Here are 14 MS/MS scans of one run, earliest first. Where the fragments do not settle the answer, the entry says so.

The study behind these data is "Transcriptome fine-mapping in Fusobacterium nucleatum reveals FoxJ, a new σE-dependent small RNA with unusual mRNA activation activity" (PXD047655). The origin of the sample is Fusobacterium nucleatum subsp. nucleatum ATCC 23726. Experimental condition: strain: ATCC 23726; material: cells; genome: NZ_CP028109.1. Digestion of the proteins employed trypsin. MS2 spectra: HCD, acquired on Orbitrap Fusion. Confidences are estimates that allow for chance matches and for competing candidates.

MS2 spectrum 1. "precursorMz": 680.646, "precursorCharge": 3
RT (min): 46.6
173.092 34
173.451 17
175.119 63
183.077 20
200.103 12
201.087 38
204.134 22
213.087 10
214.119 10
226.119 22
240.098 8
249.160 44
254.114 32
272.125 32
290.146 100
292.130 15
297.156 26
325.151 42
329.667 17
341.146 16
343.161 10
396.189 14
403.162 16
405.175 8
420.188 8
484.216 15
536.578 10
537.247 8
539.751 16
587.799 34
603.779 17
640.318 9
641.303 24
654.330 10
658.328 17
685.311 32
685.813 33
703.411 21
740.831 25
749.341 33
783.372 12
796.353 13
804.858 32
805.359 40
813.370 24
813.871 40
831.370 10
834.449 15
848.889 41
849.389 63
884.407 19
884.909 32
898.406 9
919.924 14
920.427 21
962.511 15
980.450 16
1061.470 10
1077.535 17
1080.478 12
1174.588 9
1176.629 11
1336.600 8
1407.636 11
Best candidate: EAAAAQQYQYQEPRDDR as its M+1 isotope 0.99
Modifications: none | Chemical formula: C85H127N27O32
Matched peaks: [(173.092, "a2+"), (175.119, "y1+"), (183.077, "b2-H2O+"), (200.103, "AQ internal"), (201.087, "b2+"), (214.119, "AAA internal"), (254.114, "b3-H2O+"), (272.125, "b3+"), (290.146, "y2+"), (292.130, "QY internal"), (325.151, "b4-H2O+"), (329.667, "y5++"), (343.161, "b4+"), (396.189, "b5-H2O+"), (405.175, "y3+"), (420.188, "QQY internal"), (484.216, "PRDD internal"), (539.751, "y8++"), (603.779, "y9++"), (640.318, "y5-H2O+"), (641.303, "y5-NH3+"), (658.328, "y5+"), (685.311, "y10++"), (685.813, "y10++ isotope"), (740.831, "y11-NH3++"), (749.341, "y11++"), (804.858, "y12-NH3++"), (805.359, "y12-NH3++ isotope"), (813.370, "y12++"), (813.871, "y12++ isotope"), (848.889, "y13++"), (849.389, "y13++ isotope"), (884.407, "y14++"), (884.909, "y14++ isotope"), (898.406, "y7-NH3+"), (919.924, "y15++"), (920.427, "y15++ isotope"), (1061.470, "y8-NH3+")]

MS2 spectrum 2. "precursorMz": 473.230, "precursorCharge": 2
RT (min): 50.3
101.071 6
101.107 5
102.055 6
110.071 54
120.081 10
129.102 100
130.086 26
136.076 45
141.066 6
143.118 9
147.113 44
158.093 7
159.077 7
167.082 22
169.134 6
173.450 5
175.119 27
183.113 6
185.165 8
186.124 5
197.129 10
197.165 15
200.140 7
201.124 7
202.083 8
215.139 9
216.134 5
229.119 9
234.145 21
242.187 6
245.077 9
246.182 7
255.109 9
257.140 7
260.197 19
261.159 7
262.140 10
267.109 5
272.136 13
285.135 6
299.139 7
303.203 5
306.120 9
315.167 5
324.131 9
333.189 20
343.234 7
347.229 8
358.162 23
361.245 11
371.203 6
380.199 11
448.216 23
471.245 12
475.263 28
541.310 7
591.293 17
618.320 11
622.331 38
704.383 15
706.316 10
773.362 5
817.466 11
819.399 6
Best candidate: GEHFSVNR 0.98
Modifications: none | Chemical formula: C40H60N14O13
Matched peaks: [(102.055, "imm(E)"), (110.071, "imm(H)"), (120.081, "imm(F)"), (158.093, "y1-NH3+"), (159.077, "a2+"), (175.119, "y1+"), (272.136, "y2-NH3+"), (306.120, "b3-H2O+"), (324.131, "b3+"), (371.203, "y3-NH3+"), (380.199, "y6++"), (475.263, "y4+"), (622.331, "y5+")]

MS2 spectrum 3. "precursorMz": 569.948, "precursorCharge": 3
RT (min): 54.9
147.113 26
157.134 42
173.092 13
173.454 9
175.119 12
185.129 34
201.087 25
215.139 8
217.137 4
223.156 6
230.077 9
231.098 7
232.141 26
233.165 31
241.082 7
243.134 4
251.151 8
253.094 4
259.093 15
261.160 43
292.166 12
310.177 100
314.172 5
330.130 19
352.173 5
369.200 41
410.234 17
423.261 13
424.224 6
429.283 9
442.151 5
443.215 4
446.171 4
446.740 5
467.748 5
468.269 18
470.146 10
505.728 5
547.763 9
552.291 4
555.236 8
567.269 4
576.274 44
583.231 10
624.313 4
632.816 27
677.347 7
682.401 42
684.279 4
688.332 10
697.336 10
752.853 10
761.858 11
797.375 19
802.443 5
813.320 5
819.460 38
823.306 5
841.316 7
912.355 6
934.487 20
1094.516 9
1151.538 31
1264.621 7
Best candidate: IAEELGC[Carbamidomethyl]DHITVHGR as its M+1 isotope 0.85 / IAEEIGC[Carbamidomethyl]DHITVHGR as its M+1 isotope 0.10
Modifications: carbamidomethylation on C7 | Chemical formula: C71H115N23O24S
Matched peaks for the first candidate: [(157.134, "a2+"), (173.092, "AE-CO internal"), (175.119, "y1+"), (185.129, "b2+"), (201.087, "AE internal"), (215.139, "IT internal"), (223.156, "HI-CO internal"), (231.098, "EE-CO internal"), (232.141, "y2+"), (241.082, "EE-H2O internal"), (243.134, "EL internal"), (251.151, "HI internal"), (253.094, "DH internal"), (259.093, "EE internal"), (314.172, "b3+"), (330.130, "AEE internal"), (352.173, "y3-NH3+"), (369.200, "y3+"), (410.234, "y7++"), (443.215, "b4+"), (446.171, "LGC[Carbamidomethyl]D internal"), (467.748, "y8++"), (468.269, "y4+"), (470.146, "GC[Carbamidomethyl]DH internal"), (547.763, "y9++"), (552.291, "y5-NH3+"), (567.269, "y10-H2O++"), (576.274, "y10++"), (632.816, "y11++"), (682.401, "y6+"), (688.332, "y12-H2O++"), (697.336, "y12++"), (752.853, "y13-H2O++"), (761.858, "y13++"), (797.375, "y14++"), (819.460, "y7+"), (934.487, "y8+"), (1094.516, "y9+"), (1151.538, "y10+"), (1264.621, "y11+")]

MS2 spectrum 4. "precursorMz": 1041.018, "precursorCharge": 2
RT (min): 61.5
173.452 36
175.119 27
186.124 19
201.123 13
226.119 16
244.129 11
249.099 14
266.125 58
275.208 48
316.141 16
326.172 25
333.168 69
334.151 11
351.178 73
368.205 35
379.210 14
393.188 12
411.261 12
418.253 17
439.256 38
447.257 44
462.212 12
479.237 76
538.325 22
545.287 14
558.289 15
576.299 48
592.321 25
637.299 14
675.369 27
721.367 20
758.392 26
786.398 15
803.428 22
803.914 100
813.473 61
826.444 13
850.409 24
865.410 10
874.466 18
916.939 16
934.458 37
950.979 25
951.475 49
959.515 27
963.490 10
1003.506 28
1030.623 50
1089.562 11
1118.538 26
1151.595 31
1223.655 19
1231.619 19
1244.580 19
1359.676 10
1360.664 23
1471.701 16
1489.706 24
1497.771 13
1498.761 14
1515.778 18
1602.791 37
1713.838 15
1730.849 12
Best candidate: NVHQLEELN[Deamidated]EAQVEGDKK 0.99
Modifications: deamidation on N9 | Chemical formula: C87H141N25O34
Matched peaks: [(186.124, "a2+"), (244.129, "DK internal"), (266.125, "HQ internal"), (275.208, "y2+"), (333.168, "b3-H2O+"), (334.151, "b3-NH3+"), (351.178, "b3+"), (379.210, "HQL internal"), (447.257, "y4+"), (462.212, "b4-NH3+"), (479.237, "b4+"), (558.289, "y5-H2O+"), (576.299, "y5+"), (592.321, "b5+"), (675.369, "y6+"), (721.367, "b6+"), (786.398, "y7-NH3+"), (803.428, "y7+"), (850.409, "b7+"), (874.466, "y8+"), (934.458, "y16++"), (963.490, "b8+"), (1003.506, "y9+"), (1118.538, "y10+"), (1231.619, "y11+"), (1360.664, "y12+"), (1471.701, "y13-H2O+"), (1489.706, "y13+"), (1602.791, "y14+"), (1730.849, "y15+")]

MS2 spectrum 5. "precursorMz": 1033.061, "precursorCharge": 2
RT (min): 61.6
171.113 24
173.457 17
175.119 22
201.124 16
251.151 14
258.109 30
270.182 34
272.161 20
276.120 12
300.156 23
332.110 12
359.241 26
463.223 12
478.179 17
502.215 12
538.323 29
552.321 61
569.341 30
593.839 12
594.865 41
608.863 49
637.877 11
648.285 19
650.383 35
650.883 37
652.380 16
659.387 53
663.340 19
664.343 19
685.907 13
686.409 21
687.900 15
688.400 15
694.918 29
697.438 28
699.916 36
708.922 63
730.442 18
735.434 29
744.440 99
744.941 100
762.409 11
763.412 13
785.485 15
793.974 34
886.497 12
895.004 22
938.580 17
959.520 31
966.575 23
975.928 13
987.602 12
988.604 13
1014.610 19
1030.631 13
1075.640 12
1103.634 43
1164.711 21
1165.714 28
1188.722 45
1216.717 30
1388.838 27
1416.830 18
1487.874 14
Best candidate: ADIIRKPTAHITVAVSDEQ as its M+1 isotope 0.99
Modifications: none | Chemical formula: C89H150N26O30
Matched peaks: [(171.113, "VA internal"), (201.124, "TV internal"), (251.151, "HI internal"), (258.109, "y2-H2O+"), (270.182, "VAV internal"), (272.161, "a3+"), (276.120, "y2+"), (300.156, "b3+"), (332.110, "SDE internal"), (478.179, "y4+"), (552.321, "b10++"), (569.341, "b5+"), (608.863, "b11++"), (648.285, "y6+"), (650.383, "b12-H2O++"), (650.883, "b12-H2O++ isotope"), (659.387, "b12++"), (697.438, "b6+"), (699.916, "b13-H2O++"), (708.922, "b13++"), (735.434, "b14-H2O++"), (744.440, "b14++"), (744.941, "b14++ isotope"), (793.974, "b15++"), (886.497, "b17-NH3++"), (895.004, "b17++"), (938.580, "a9+"), (959.520, "b18++"), (966.575, "b9+"), (1075.640, "a10+"), (1103.634, "b10+"), (1188.722, "a11+"), (1216.717, "b11+"), (1388.838, "a13+"), (1416.830, "b13+"), (1487.874, "b14+")]

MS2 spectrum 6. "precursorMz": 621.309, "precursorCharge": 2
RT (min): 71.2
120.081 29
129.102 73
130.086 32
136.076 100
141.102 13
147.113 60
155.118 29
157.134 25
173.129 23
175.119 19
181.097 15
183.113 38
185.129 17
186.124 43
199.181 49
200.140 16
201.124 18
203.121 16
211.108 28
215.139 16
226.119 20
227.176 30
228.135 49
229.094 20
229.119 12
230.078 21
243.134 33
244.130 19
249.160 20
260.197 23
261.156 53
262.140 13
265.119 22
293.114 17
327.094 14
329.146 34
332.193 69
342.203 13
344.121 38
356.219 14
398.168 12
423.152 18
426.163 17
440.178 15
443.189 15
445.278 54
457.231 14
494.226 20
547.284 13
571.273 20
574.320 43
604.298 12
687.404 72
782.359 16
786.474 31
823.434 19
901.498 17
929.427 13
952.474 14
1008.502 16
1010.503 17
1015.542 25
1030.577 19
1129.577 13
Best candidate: IAQFYDEN[Deamidated]LK 0.70
Matched peaks: [(120.081, "imm(F)"), (129.102, "y1-H2O+"), (130.086, "y1-NH3+"), (136.076, "imm(Y)"), (147.113, "y1+"), (157.134, "a2+"), (185.129, "b2+"), (260.197, "y2+"), (782.359, "y6+"), (929.427, "y7+")]

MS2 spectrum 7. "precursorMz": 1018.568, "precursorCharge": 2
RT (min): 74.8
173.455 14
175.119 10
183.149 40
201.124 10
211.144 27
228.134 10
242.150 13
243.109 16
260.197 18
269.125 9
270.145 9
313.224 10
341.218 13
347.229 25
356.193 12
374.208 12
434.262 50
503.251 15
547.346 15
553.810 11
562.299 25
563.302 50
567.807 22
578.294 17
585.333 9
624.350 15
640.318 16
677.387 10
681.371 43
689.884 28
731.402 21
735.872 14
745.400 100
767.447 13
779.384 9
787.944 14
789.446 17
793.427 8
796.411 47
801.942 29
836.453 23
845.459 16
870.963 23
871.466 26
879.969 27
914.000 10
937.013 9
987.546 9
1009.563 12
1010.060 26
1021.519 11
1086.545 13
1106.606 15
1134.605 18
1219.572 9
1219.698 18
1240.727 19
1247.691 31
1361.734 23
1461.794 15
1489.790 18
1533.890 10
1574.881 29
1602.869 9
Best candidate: PLYEHRPQLINQISSIK 0.99
Modifications: none | Chemical formula: C92H150N26O26
Matched peaks: [(183.149, "a2+"), (201.124, "IS internal"), (211.144, "b2+"), (228.134, "IN internal"), (242.150, "QL internal"), (243.109, "NQ internal"), (260.197, "y2+"), (341.218, "LIN internal"), (347.229, "y3+"), (356.193, "b3-H2O+"), (374.208, "b3+"), (434.262, "y4+"), (503.251, "b4+"), (547.346, "y5+"), (567.807, "b9++"), (624.350, "b10++"), (681.371, "b11++"), (745.400, "b12++"), (767.447, "y13++"), (779.384, "b6-NH3+"), (789.446, "y7+"), (793.427, "b13-NH3++"), (796.411, "b6+"), (801.942, "b13++"), (836.453, "b14-H2O++"), (845.459, "b14++"), (879.969, "b15-H2O++"), (1009.563, "parent-H2O++"), (1010.060, "parent-NH3++"), (1021.519, "b8+"), (1106.606, "a9+"), (1134.605, "b9+"), (1219.698, "a10+"), (1240.727, "y11+"), (1247.691, "b10+"), (1361.734, "b11+"), (1461.794, "a12+"), (1489.790, "b12+"), (1533.890, "y13+"), (1574.881, "a13+"), (1602.869, "b13+")]

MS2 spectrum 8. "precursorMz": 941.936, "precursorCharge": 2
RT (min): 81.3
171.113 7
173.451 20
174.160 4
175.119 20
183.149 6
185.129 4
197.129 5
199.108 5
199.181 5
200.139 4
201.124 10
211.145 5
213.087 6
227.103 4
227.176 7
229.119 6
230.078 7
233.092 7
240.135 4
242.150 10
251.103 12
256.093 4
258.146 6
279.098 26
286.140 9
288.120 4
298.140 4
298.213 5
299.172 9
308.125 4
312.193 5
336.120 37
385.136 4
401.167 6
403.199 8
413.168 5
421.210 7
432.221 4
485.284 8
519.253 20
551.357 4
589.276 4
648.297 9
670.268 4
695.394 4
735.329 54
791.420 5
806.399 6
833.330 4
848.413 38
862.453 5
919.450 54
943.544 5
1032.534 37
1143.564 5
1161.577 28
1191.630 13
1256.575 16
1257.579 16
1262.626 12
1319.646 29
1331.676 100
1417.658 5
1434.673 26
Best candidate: YDGLN[Deamidated]GTELAISESQER 0.99
Modifications: deamidation on N5 | Chemical formula: C78H123N21O33
Matched peaks: [(171.113, "GL internal"), (175.119, "y1+"), (185.129, "LA internal"), (201.124, "IS internal"), (229.119, "LN[Deamidated] internal"), (251.103, "a2+"), (279.098, "b2+"), (286.140, "DGL internal"), (288.120, "GTE internal"), (298.213, "LAI internal"), (308.125, "a3+"), (336.120, "b3+"), (401.167, "DGLN[Deamidated] internal"), (432.221, "y3+"), (519.253, "y4+"), (648.297, "y5+"), (735.329, "y6+"), (833.330, "b8-H2O+"), (848.413, "y7+"), (919.450, "y8+"), (1032.534, "y9+"), (1143.564, "y10-H2O+"), (1161.577, "y10+"), (1262.626, "y11+"), (1319.646, "y12+"), (1417.658, "y13-NH3+"), (1434.673, "y13+")]

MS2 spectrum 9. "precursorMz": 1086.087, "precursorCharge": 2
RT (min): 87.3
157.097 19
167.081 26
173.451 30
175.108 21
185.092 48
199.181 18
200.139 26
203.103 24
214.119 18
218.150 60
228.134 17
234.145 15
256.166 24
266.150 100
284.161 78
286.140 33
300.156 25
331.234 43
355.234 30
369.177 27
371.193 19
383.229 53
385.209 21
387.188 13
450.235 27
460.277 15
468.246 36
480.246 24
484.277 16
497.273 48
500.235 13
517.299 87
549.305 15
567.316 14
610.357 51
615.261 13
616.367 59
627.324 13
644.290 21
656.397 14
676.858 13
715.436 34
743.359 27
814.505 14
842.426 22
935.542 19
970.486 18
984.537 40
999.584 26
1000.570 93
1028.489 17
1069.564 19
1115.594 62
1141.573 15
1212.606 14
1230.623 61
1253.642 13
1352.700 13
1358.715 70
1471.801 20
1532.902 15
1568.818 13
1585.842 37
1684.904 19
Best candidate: TTPSVVNIKDN[Deamidated]GEVVVGEIAK as its M+1 isotope 0.90
Modifications: deamidation on N11 | Chemical formula: C94H160N24O34
Matched peaks: [(157.097, "VG internal"), (175.108, "a2+"), (185.092, "b2-H2O+"), (200.139, "y2-H2O+"), (203.103, "b2+"), (214.119, "VN internal"), (218.150, "y2+"), (228.134, "NI internal"), (256.166, "VVG internal"), (266.150, "PSV-H2O internal"), (284.161, "PSV internal"), (286.140, "TPS internal"), (300.156, "b3+"), (331.234, "y3+"), (355.234, "VVVG internal"), (369.177, "b4-H2O+"), (371.193, "GEIA internal"), (383.229, "PSVV internal"), (385.209, "TPSV internal"), (387.188, "b4+"), (460.277, "y4+"), (468.246, "b5-H2O+"), (497.273, "PSVVN internal"), (517.299, "y5+"), (567.316, "b6-H2O+"), (610.357, "PSVVNI internal"), (616.367, "y6+"), (715.436, "y7+"), (814.505, "y8+"), (984.537, "y19++"), (1000.570, "y10+"), (1115.594, "y11+"), (1212.606, "y12-H2O+"), (1230.623, "y12+"), (1358.715, "y13+"), (1471.801, "y14+"), (1568.818, "y15-NH3+"), (1585.842, "y15+"), (1684.904, "y16+")]

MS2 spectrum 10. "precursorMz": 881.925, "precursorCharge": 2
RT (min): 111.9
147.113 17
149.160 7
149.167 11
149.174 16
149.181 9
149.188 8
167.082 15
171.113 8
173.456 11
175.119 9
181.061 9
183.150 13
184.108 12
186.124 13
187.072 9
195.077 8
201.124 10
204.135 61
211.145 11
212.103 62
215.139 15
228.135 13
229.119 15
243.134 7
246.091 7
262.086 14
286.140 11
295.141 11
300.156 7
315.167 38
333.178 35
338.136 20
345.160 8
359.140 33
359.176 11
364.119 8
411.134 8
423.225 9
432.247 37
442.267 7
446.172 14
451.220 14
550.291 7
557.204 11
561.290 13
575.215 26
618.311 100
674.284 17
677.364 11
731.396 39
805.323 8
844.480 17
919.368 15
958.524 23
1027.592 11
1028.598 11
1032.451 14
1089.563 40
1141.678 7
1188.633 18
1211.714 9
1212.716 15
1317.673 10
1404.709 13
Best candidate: PNM[Oxidation]SEVMNLIGEVEGK 0.99
Modifications: oxidation on M3 | Chemical formula: C73H123N19O27S2
Matched peaks: [(147.113, "y1+"), (171.113, "IG internal"), (184.108, "a2+"), (186.124, "y2-H2O+"), (187.072, "GE internal"), (195.077, "b2-NH3+"), (201.124, "EV-CO internal"), (204.135, "y2+"), (212.103, "b2+"), (228.135, "NL internal"), (229.119, "EV internal"), (246.091, "MN internal"), (262.086, "NM[Oxidation] internal"), (286.140, "GEV internal"), (295.141, "b3-CH4SO+"), (300.156, "IGE internal"), (315.167, "y3-H2O+"), (333.178, "y3+"), (345.160, "VMN internal"), (359.140, "b3+"), (359.176, "MNL internal"), (364.119, "M[Oxidation]SE internal"), (432.247, "y4+"), (446.172, "b4+"), (557.204, "b5-H2O+"), (561.290, "y5+"), (575.215, "b5+"), (618.311, "y6+"), (674.284, "b6+"), (731.396, "y7+"), (805.323, "b7+"), (844.480, "y8+"), (919.368, "b8+"), (958.524, "y9+"), (1032.451, "b9+"), (1089.563, "y10+"), (1188.633, "y11+"), (1317.673, "y12+"), (1404.709, "y13+")]

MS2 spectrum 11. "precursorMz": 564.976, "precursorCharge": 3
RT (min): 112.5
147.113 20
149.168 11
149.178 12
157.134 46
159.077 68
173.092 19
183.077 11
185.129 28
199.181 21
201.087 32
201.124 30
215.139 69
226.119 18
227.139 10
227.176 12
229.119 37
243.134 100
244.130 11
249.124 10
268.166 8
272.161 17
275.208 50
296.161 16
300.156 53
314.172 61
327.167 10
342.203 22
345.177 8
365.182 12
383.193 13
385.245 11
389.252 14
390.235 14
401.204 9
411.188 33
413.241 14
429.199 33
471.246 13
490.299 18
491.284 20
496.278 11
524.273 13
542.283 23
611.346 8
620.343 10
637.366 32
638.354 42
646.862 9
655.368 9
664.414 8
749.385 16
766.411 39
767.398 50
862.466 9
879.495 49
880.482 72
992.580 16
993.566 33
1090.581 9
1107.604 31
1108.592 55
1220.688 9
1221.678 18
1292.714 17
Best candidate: SALEALDILEFTN[Deamidated]KK 0.95
Modifications: deamidation on N13 | Chemical formula: C76H125N17O26
Matched peaks: [(147.113, "y1+"), (159.077, "b2+"), (272.161, "b3+"), (275.208, "y2+"), (296.161, "ALE-H2O internal"), (300.156, "ALD internal"), (314.172, "ALE internal"), (327.167, "TN[Deamidated]K-H2O internal"), (342.203, "LDI internal"), (345.177, "TN[Deamidated]K internal"), (383.193, "b4-H2O+"), (390.235, "y3+"), (401.204, "b4+"), (413.241, "ALDI internal"), (429.199, "EALD internal"), (471.246, "DILE internal"), (491.284, "y4+"), (611.346, "y10++"), (620.343, "y5-H2O+"), (638.354, "y5+"), (646.862, "y11++"), (749.385, "y6-H2O+"), (767.398, "y6+"), (862.466, "y7-H2O+"), (880.482, "y7+"), (993.566, "y8+"), (1090.581, "y9-H2O+"), (1108.592, "y9+"), (1221.678, "y10+"), (1292.714, "y11+")]

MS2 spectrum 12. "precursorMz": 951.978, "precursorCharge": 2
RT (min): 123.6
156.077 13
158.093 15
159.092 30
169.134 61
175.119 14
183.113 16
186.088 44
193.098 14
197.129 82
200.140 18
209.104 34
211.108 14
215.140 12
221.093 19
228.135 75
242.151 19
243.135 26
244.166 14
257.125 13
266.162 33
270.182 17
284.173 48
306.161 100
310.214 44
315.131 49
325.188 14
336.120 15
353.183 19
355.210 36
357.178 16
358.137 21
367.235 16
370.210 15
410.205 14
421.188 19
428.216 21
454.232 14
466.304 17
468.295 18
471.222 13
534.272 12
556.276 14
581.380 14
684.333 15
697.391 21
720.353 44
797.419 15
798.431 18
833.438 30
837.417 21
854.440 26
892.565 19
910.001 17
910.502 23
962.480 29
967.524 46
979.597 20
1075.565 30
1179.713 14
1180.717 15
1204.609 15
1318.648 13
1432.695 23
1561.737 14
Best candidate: INLENNELEIWIDMR as its M+1 isotope 0.99
Modifications: none | Chemical formula: C83H132N22O27S
Matched peaks: [(158.093, "y1-NH3+"), (159.092, "imm(W)"), (175.119, "y1+"), (200.140, "a2+"), (211.108, "b2-NH3+"), (228.135, "b2+"), (306.161, "y2+"), (357.178, "NLE internal"), (358.137, "ENN internal"), (421.188, "y3+"), (471.222, "NLEN internal"), (534.272, "y4+"), (720.353, "y5+"), (833.438, "y6+"), (962.480, "y7+"), (1075.565, "y8+"), (1204.609, "y9+"), (1318.648, "y10+"), (1432.695, "y11+"), (1561.737, "y12+")]

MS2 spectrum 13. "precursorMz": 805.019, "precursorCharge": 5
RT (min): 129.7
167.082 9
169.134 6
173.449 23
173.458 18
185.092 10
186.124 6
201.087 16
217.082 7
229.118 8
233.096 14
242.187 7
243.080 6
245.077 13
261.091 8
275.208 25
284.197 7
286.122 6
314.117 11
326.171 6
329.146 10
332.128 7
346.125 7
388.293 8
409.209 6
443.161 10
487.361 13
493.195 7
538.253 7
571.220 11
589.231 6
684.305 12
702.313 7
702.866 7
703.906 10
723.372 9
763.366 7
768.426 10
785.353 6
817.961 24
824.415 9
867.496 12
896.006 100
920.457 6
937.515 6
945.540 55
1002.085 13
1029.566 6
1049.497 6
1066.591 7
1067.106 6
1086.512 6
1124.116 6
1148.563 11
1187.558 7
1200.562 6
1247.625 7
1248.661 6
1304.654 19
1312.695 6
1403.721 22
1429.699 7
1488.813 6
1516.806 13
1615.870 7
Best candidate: EMAEQLTGKPDPVEFTDEIVGVVEYRDGSIIDVIKK as its M+1 isotope 0.99
Modifications: none | Chemical formula: C178H287N43O60S
Matched peaks: [(186.124, "GK internal"), (201.087, "AE internal"), (217.082, "TD internal"), (229.118, "VE internal"), (233.096, "a2+"), (242.187, "IK internal"), (243.080, "b2-H2O+"), (245.077, "DE internal"), (261.091, "b2+"), (275.208, "y2+"), (314.117, "b3-H2O+"), (326.171, "PVE internal"), (329.146, "AEQ internal"), (332.128, "b3+"), (346.125, "TDE internal"), (388.293, "y3+"), (409.209, "PDPV internal"), (443.161, "b4-H2O+"), (487.361, "y4+"), (493.195, "EFTD internal"), (538.253, "PDPVE internal"), (571.220, "b5-H2O+"), (589.231, "b5+"), (684.305, "b6-H2O+"), (702.313, "b6+"), (703.906, "y12++"), (763.366, "b14++"), (768.426, "y13++"), (785.353, "b7-H2O+"), (817.961, "y14++"), (867.496, "y15++"), (896.006, "y16++"), (945.540, "y17++"), (1002.085, "y18++"), (1124.116, "y20++"), (1200.562, "b11+"), (1312.695, "y23++"), (1516.806, "y27++")]

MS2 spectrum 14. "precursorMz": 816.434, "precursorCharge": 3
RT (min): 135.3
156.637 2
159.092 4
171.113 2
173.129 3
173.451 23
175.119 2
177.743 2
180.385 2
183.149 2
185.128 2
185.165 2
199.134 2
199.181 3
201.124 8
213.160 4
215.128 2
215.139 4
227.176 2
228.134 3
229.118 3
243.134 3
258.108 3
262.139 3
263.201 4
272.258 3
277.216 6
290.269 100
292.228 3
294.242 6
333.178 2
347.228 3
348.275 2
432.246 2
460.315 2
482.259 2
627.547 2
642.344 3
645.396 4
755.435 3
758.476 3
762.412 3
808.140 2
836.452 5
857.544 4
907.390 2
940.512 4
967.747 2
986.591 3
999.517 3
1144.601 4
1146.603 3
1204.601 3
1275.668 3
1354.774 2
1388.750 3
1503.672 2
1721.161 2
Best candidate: KGDIDIIGQFGVGFYSGFIVADK as its M+1 isotope 0.90
Modifications: none | Chemical formula: C115H172N26O33
Matched peaks: [(262.139, "y2+"), (333.178, "y3+"), (432.246, "y4+"), (642.344, "b6+"), (755.435, "b7+"), (836.452, "y8+"), (940.512, "b9+"), (999.517, "y9+"), (1144.601, "b11+")]